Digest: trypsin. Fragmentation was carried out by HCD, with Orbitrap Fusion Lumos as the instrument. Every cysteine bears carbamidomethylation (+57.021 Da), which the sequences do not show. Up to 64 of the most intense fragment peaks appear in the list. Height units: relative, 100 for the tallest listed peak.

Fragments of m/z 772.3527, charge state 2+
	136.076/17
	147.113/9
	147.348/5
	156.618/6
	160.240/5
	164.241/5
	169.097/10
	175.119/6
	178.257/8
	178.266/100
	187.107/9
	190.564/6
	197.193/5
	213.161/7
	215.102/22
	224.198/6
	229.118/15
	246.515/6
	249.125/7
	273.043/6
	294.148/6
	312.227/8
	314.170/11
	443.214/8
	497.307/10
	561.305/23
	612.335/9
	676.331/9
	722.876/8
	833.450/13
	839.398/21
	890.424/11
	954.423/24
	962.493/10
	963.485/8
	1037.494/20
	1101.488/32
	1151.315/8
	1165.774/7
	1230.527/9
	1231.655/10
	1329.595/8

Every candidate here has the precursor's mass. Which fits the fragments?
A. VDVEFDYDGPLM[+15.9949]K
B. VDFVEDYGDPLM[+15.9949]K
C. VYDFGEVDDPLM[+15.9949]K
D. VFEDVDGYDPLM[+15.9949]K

A

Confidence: high
Identified fragments:
| m/z | ion |
|---|---|
| 147.11 | y1 |
| 294.15 | y2 |
| 561.31 | y5 |
| 676.33 | y6 |
| 839.40 | y7 |
| 954.42 | y8 |
| 1101.49 | y9 |
| 1230.53 | y10 |
| 1329.60 | y11 |
| 215.10 | b2 |
| 314.17 | b3 |
| 443.21 | b4 |
| 497.31 | y5-CH4SO |
| 612.34 | y6-CH4SO |
| 890.42 | y8-CH4SO |
| 1037.49 | y9-CH4SO |
| 187.11 | a2 |
| 136.08 | imm. Y |